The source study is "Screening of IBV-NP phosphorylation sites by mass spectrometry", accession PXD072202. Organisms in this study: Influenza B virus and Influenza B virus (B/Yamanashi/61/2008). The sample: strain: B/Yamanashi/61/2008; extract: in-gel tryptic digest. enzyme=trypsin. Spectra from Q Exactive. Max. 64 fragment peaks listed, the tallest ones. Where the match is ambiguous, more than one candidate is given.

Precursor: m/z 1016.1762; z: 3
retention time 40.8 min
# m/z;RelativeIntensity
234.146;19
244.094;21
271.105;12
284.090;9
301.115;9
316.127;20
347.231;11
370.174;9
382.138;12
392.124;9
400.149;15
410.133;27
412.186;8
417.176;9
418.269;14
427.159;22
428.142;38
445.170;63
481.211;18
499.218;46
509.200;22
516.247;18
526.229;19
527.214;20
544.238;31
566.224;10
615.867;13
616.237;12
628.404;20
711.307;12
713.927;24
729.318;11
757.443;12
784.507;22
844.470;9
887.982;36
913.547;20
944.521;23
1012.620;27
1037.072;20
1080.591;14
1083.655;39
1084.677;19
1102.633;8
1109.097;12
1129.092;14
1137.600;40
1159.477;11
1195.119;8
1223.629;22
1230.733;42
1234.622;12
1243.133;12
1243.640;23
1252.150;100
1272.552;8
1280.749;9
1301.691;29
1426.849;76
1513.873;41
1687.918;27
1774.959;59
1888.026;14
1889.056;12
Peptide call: SGGNEIGGDGGSGQISC[+57.0215]SPVFAVERPIALSK
How sure: 0.90
Modifications: carbamidomethylation on C17 | Elemental formula: C128H208N38O46S | Calculated monoisotopic mass: 3045.4826 Da | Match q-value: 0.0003 | Protein: Nucleoprotein (NP, A0A346MLC8) | Protein's organism: Influenza B | Measured neutral mass: 3045.507 Da | Residues whose order the peaks leave open: S1-N4, I6-C17, P19-V20, P26-I27, S30-K31
Fragment ions:
- 234.146: y2
- 301.115: int(GNE)
- 316.127: b4
- 347.231: y3
- 417.176: a5
- 418.269: y4
- 427.159: b5-H2O
- 428.142: b5-NH3
- 445.170: b5
- 615.867: y11 2+
- 628.404: y6
- 713.927: y13 2+
- 757.443: y14 2+
- 784.507: y7
- 913.547: y8
- 1012.620: y9
- 1083.655: y10
- 1230.733: y11
- 1426.849: y13
- 1513.873: y14